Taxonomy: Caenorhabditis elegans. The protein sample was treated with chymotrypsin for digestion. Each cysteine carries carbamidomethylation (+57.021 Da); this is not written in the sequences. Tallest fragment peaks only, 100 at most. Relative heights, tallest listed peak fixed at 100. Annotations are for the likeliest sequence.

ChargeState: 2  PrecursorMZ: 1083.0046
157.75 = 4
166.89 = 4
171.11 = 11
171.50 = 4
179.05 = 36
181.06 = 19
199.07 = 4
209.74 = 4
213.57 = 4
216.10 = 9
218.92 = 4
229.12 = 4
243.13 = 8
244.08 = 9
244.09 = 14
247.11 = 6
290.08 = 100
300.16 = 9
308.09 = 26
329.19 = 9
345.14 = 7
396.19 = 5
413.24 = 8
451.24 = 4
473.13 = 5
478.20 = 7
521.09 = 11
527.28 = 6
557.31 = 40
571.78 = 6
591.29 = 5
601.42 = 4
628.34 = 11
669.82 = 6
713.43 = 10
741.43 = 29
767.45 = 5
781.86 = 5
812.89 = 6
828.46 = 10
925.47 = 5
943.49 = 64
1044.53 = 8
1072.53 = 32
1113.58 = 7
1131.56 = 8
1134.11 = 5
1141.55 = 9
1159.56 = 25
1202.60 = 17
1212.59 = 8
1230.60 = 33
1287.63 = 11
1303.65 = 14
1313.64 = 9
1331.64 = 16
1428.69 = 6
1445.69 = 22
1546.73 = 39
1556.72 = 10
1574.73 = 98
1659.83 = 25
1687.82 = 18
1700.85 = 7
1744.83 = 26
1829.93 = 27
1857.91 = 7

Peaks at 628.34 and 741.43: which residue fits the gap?
Delta = 113.09; match: leucine or isoleucine (L/I) (residue mass 113.08).

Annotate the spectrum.
179.05 y1 +C, 308.09 y2 +E, 478.20 y4 +GI, 591.29 y5 +I, 329.19 b3 +ATR, 557.31 b5 +ID, 628.34 b6 +A, 741.43 b7 +L, 828.46 b8 +S, 943.49 b9 +D, 1072.53 b10 +E, 1159.56 b11 +S, 1230.60 b12 +A, 1331.64 b13 +T, 1445.69 b14 +N, 1574.73 b15 +E, 1687.82 b16 +I, 1744.83 b17 +G, 1857.91 b18 +I, 290.08 y2-H2O, 925.47 b9-H2O, 1141.55 b11-H2O, 571.78 b11-NH3²⁺, 1212.59 b12-H2O, 1313.64 b13-H2O, 1556.72 b15-H2O, 713.43 a7, 1044.53 a10, 1131.56 a11, 1202.60 a12, 1303.65 a13, 1546.73 a15, 1659.83 a16, 1829.93 a18, 171.11 internal IG, 216.10 internal TN, 229.12 internal ID, 243.13 internal EI, 244.09 internal NE, 300.16 internal IDA, 345.14 internal TNE, 413.24 internal IDAL

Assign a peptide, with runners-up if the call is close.
ATRIDALSDESATNEIGIEC
How sure: near certain
Other possibilities: none in contention

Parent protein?
Nop domain-containing protein (nol-58, O45012), residues 367 to 386.